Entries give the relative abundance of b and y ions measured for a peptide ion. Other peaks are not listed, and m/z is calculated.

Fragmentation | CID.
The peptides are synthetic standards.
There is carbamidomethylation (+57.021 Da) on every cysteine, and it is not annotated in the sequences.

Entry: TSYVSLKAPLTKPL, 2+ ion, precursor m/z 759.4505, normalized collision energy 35
229.155   28 y2,
352.150   8 b3,
357.250   8 y3,
370.239   1 y7++,
434.287   1 y8++,
451.219   5 b4,
458.297   4 y4,
474.263   1 b9++,
534.345   9 y10++,
538.251   3 b5,
571.381   2 y5,
581.329   1 b11++,
583.879   5 y11++,
645.377   7 b12++,
651.335   12 b6,
665.411   15 y12++,
668.434   38 y6,
693.903   22 b13++,
708.927   2 y13++,
739.471   34 y7,
779.430   6 b7,
850.467   56 b8,
867.566   23 y8,
947.520   2 b9,
980.650   11 y9,
1060.604   21 b10,
1067.682   33 y10,
1161.651   41 b11,
1166.751   4 y11,
1289.746   100 b12,
1329.814   1 y12

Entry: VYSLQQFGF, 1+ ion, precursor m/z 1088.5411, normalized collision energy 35
350.171   1 b3,
370.176   5 y3,
463.255   4 b4,
498.235   12 y4,
591.314   17 b5,
626.293   17 y5,
719.372   38 b6,
739.377   9 y6,
826.409   18 y7,
866.441   100 b7,
923.462   38 b8,
989.473   2 y8

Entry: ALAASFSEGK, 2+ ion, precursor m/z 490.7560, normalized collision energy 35
147.113   1 y1,
185.128   24 b2,
204.134   2 y2,
256.166   16 b3,
284.142   1 y5++,
327.203   12 b4,
333.177   3 y3,
363.177   1 y7++,
398.695   7 y8++,
414.235   6 b5,
420.209   6 y4,
455.237   3 y9++,
561.303   3 b6,
567.277   13 y5,
648.335   2 b7,
654.309   34 y6,
725.346   30 y7,
777.378   2 b8,
796.384   100 y8,
834.399   1 b9,
909.468   1 y9

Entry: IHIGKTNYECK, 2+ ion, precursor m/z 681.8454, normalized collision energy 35
251.150   47 b2,
275.179   1 b5++,
307.143   18 y2,
357.150   1 y5++,
364.234   37 b3,
421.256   4 b4,
436.186   2 y3,
464.256   1 b8++,
471.721   1 y7++,
500.232   1 y8++,
528.777   1 b9++,
549.351   6 b5,
556.774   12 y9++,
599.249   6 y4,
608.793   7 b10++,
625.303   69 y10++,
650.398   8 b6,
713.292   6 y5,
764.441   3 b7,
814.340   26 y6,
927.505   7 b8,
942.435   9 y7,
999.456   84 y8,
1056.547   28 b9,
1112.541   100 y9,
1216.578   5 b10,
1249.599   1 y10

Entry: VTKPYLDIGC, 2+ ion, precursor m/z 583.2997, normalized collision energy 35
179.048   20 y1,
201.123   9 b2,
236.070   41 y2,
295.171   1 b5++,
329.218   10 b3,
349.154   22 y3,
409.226   1 b7++,
426.271   2 b4,
464.181   23 y4,
465.768   2 b8++,
483.242   6 y8++,
494.279   6 b9++,
533.766   13 y9++,
577.265   2 y5,
589.334   1 b5,
702.419   36 b6,
740.328   2 y6,
817.445   38 b7,
837.381   100 y7,
930.529   81 b8,
965.476   40 y8,
987.551   58 b9,
1066.524   5 y9

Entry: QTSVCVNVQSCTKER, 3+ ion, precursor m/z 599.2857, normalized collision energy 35
175.119   1 y1,
230.114   2 b2,
267.156   1 y4++,
304.162   1 y2,
317.146   1 b3,
347.171   1 y5++,
390.687   4 y6++,
416.214   2 b4,
432.257   1 y3,
454.716   3 y7++,
504.251   5 y8++,
533.304   2 y4,
561.272   29 y9++,
610.806   16 y10++,
690.822   100 y11++,
693.335   1 y5,
740.356   6 y12++,
746.848   1 b13++,
780.367   3 y6,
783.872   25 y13++,
789.356   1 b7,
811.369   3 b14++,
834.396   3 y14++,
888.424   1 b8,
908.425   2 y7,
1007.494   1 y8,
1016.483   1 b9,
1121.537   1 y9

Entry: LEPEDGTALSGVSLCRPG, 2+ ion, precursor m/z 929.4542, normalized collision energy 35
329.193   1 y3,
340.187   1 b3,
469.229   1 b4,
489.224   3 y4,
523.277   1 y10++,
584.256   1 b5,
602.308   2 y5,
609.319   1 y12++,
641.278   1 b6,
689.340   12 y6,
695.343   1 y14++,
742.325   1 b7,
788.408   1 y7,
808.391   100 y16++,
813.362   3 b8,
843.412   8 b16++,
845.430   8 y8,
872.912   1 y17++,
891.938   1 b17++,
932.462   1 y9,
1013.479   3 b10,
1045.546   5 y10,
1070.500   1 b11,
1116.583   3 y11,
1169.568   6 b12,
1217.631   1 y12,
1256.600   1 b13,
1274.652   7 y13,
1369.685   1 b14,
1389.679   2 y14,
1518.722   1 y15,
1529.715   1 b15,
1615.774   1 y16,
1685.816   1 b16

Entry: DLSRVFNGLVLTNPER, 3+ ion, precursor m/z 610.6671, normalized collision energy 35
175.119   5 y1,
201.111   3 y3++,
229.118   2 b2,
258.132   3 y4++,
286.164   2 b5++,
304.162   3 y2,
316.150   2 b3,
365.198   19 y6++,
401.214   50 y3,
414.732   26 y7++,
416.719   5 b7++,
445.230   12 b8++,
471.274   6 y8++,
472.251   4 b4,
501.772   44 b9++,
515.257   72 y4,
551.306   100 b10++,
556.807   6 y10++,
571.320   10 b5,
616.305   32 y5,
630.341   4 y11++,
658.372   52 b12++,
715.394   35 b13++,
718.388   7 b6,
729.389   83 y6,
757.926   4 y13++,
763.920   4 b14++,
801.442   18 y14++,
828.441   37 b15++,
828.457   37 y7,
832.431   1 b7,
889.453   9 b8,
941.541   2 y8,
998.563   1 y9,
1002.537   32 b9,
1101.605   19 b10,
1112.606   1 y10,
1214.689   1 b11,
1315.737   1 b12

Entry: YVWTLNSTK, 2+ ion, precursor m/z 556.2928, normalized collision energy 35
225.121   1 y4++,
248.160   2 y2,
263.139   22 b2,
332.187   1 y6++,
335.193   2 y3,
425.227   19 y7++,
449.218   19 b3,
449.235   19 y4,
474.761   6 y8++,
550.266   12 b4,
562.320   5 y5,
663.350   19 b5,
663.367   19 y6,
777.393   10 b6,
849.446   100 y7,
864.425   2 b7,
948.515   2 y8,
965.473   7 b8

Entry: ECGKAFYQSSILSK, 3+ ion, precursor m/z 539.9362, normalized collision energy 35
234.145   8 y2,
238.102   1 b4++,
274.176   1 y5++,
290.081   2 b2,
317.692   6 y6++,
347.102   12 b3,
347.155   12 b6++,
347.229   12 y3,
381.721   12 y7++,
428.687   9 b7++,
460.313   10 y4,
463.253   19 y8++,
475.197   3 b4,
492.716   1 b8++,
546.234   8 b5,
547.345   24 y5,
572.306   8 y10++,
579.748   1 b10++,
634.377   100 y6,
636.290   9 b11++,
636.353   9 y11++,
664.864   59 y12++,
692.832   2 b12++,
693.302   2 b6,
736.348   1 b13++,
762.436   27 y7,
856.366   2 b7,
925.499   4 y8,
984.424   1 b8,
1071.456   1 b9,
1072.567   1 y9,
1143.604   1 y10

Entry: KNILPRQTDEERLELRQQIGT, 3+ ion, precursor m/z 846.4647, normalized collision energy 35
243.145   1 b2,
290.171   1 y3,
351.698   1 y6++,
356.229   2 b3,
361.737   1 b6++,
408.240   1 y7++,
418.230   1 y4,
469.313   3 b4,
472.762   1 y8++,
476.290   1 b8++,
529.304   1 y9++,
533.804   2 b9++,
546.288   2 y5,
566.366   1 b5,
598.325   6 b10++,
607.354   14 y10++,
662.846   16 b11++,
671.875   73 y11++,
702.389   7 y6,
722.467   4 b6,
736.397   100 y12++,
740.897   18 b12++,
793.910   8 y13++,
797.439   12 b13++,
815.473   37 y7,
850.526   1 b7,
861.960   27 b14++,
908.463   5 y15++,
918.502   3 b15++,
944.516   5 y8,
951.573   2 b8,
986.514   3 y16++,
996.553   11 b16++,
1035.040   4 y17++,
1057.600   11 y9,
1060.582   6 b17++,
1066.600   64 b9,
1091.582   2 y18++,
1124.611   1 b18++,
1148.124   2 y19++,
1181.153   2 b19++,
1195.643   31 b10,
1209.664   3 b20++,
1213.701   1 y10,
1324.686   6 b11,
1342.744   1 y11,
1471.786   1 y12,
1480.787   1 b12,
1593.871   1 b13,
1722.913   1 b14

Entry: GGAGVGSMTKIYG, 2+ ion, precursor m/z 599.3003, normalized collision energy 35
186.087   1 b3,
239.103   31 y2,
243.109   2 b4,
342.177   9 b5,
352.187   5 y3,
399.199   2 b6,
400.205   1 y7++,
423.711   3 b10++,
428.715   1 y8++,
478.250   1 y9++,
480.253   16 b11++,
480.282   16 y4,
486.231   3 b7,
542.279   3 y11++,
561.784   100 b12++,
570.790   1 y12++,
581.329   17 y5,
617.271   2 b8,
712.370   4 y6,
718.319   3 b9,
799.402   6 y7,
846.414   17 b10,
856.423   29 y8,
955.492   1 y9,
959.498   92 b11,
1012.513   1 y10,
1083.550   1 y11,
1122.561   1 b12